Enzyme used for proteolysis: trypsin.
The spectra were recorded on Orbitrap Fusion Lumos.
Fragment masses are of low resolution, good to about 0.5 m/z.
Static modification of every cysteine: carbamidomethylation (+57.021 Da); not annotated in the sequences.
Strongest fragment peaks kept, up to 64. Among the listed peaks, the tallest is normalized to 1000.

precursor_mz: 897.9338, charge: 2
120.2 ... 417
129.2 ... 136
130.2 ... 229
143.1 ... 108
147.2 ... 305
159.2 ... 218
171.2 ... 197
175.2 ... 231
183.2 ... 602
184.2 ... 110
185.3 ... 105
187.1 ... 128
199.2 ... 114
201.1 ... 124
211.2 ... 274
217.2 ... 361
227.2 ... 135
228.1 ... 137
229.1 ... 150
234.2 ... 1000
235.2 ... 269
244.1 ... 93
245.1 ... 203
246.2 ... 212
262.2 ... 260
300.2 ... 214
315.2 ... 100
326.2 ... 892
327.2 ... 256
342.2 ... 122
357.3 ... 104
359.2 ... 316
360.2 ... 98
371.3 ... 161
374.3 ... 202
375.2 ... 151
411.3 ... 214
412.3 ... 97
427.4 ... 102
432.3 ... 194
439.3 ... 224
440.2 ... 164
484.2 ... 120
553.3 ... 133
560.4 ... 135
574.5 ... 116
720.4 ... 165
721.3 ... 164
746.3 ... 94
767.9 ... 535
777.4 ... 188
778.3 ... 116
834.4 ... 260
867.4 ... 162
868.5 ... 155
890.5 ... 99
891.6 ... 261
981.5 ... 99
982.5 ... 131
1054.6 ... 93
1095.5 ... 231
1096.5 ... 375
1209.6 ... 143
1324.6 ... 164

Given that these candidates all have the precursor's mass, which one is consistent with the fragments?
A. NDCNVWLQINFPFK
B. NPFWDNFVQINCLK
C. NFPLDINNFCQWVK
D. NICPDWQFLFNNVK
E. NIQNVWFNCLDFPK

Answer: C

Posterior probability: 0.99
Matched peaks: a2 (234.2), y12²⁺ (767.9), imm F (120.2), b3 (359.2), y1 (147.2), b2 (262.2), y8 (1095.5), imm W (159.2), y2 (246.2), b2-NH3 (245.1), y3 (432.3), y5 (720.4), y6 (867.4), y2-H2O (228.1), y1-H2O (129.2), y4 (560.4), b3-NH3 (342.2), y7 (981.5), b3 13C (360.2), b2-H2O (244.1)